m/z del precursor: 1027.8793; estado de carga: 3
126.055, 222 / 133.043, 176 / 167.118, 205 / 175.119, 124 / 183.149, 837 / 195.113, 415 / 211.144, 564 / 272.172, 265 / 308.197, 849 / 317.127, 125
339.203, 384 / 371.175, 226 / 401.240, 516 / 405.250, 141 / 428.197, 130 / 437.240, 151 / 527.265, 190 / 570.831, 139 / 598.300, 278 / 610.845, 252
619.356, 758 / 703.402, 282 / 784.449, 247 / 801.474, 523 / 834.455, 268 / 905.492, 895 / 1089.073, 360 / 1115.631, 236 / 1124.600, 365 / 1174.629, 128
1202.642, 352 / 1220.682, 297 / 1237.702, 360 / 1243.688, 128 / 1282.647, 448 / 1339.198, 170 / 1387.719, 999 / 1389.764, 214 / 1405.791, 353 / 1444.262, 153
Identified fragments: 133.043 (imm(C(cam))); 167.118 (a2); 175.119 (y1); 183.149 (internal-PL-CO); 195.113 (b2); 211.144 (internal-PL); 272.172 (y2); 308.197 (b3); 317.127 (internal-C(cam)GV); 339.203 (internal-PLQ); 371.175 (internal-PLC(cam)); 401.240 (y6++); 405.250 (b4); 428.197 (internal-PLC(cam)G); 437.240 (internal-PPLE); 527.265 (internal-PLC(cam)GV); 570.831 (y9++); 598.300 (internal-PLC(cam)GVA); 610.845 (y10-NH3++); 619.356 (y10++); 703.402 (y12++); 784.449 (y6-NH3); 801.474 (y6); 834.455 (b8); 905.492 (b9); 1089.073 (y18++); 1115.631 (b11); 1124.600 (y19++); 1202.642 (y21++); 1220.682 (y10-NH3); 1237.702 (y10); 1243.688 (b12); 1282.647 (y22++); 1339.198 (y23++); 1387.719 (y24++); 1405.791 (y12); 1444.262 (y25++)
Leading candidate: PPLPLC(cam)GVAPLQC(cam)C(cam)LPAPPLEPYLRPR, 0.99
Modified residues: carbamidomethylation on C6, carbamidomethylation on C13 and carbamidomethylation on C14 | Chemical formula: C140H225N37O35S3 | Calculated monoisotopic mass: 3080.6126 Da | Precursor mass error: +1.1 ppm | Bond coverage: 15 of 26

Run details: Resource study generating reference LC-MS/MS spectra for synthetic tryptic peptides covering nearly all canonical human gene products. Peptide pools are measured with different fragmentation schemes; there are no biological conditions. Recorded for this sample: run type: standard. The fragments were produced by HCD. Source: synthetic peptides.